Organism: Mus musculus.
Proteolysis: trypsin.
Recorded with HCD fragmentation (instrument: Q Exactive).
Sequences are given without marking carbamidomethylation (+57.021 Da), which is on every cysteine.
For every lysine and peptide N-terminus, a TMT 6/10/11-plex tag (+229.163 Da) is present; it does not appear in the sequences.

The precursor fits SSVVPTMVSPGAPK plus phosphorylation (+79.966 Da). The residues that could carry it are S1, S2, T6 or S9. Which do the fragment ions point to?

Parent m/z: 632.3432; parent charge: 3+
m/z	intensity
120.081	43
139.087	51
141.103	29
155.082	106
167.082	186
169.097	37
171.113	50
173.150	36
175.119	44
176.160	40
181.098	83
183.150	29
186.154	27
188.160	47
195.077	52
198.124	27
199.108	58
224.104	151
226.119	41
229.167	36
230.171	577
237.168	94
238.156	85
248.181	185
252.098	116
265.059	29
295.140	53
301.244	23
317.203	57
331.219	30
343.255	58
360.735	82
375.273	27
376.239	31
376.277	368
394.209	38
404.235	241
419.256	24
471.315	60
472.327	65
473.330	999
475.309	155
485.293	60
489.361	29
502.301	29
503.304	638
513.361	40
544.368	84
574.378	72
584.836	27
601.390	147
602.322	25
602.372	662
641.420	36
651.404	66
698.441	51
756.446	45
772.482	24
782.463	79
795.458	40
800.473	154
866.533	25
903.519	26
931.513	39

Agreement with b6 at 800.473 and b7 at 931.513 is found for S9 but not for T6. b2 at 404.235, b3 at 503.304 and b4 at 602.372: consistent with S9, not with S2. Supporting ion data: b2 at 404.235, b3 at 503.304 and b4 at 602.372. Fit: S9, not S1. The site is S9, that is, SSVVPTMVS[Phospho]PGAPK.

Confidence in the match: very high, 99%
Labelled peaks: 141.103 int(AP-CO) | 155.082 int(PG) | 169.097 int(AP) | 171.113 int(PT-CO) | 181.098 int(PT-H2O) | 199.108 int(PT) | 226.119 int(PGA) | 230.171 cleaved tag | 237.168 y2 2+ | 265.059 int(S[Phospho]P) | 317.203 b1 | 376.239 a2 | 376.277 y1 | 404.235 b2 | 473.330 y2 | 475.309 a3 | 485.293 b3-H2O | 503.304 b3 | 544.368 y3 | 574.378 a4 | 601.390 y4 | 602.372 b4 | 698.441 y5 | 772.482 a6 | 782.463 b6-H2O | 800.473 b6 | 866.533 y7-H3PO4 | 903.519 a7 | 931.513 b7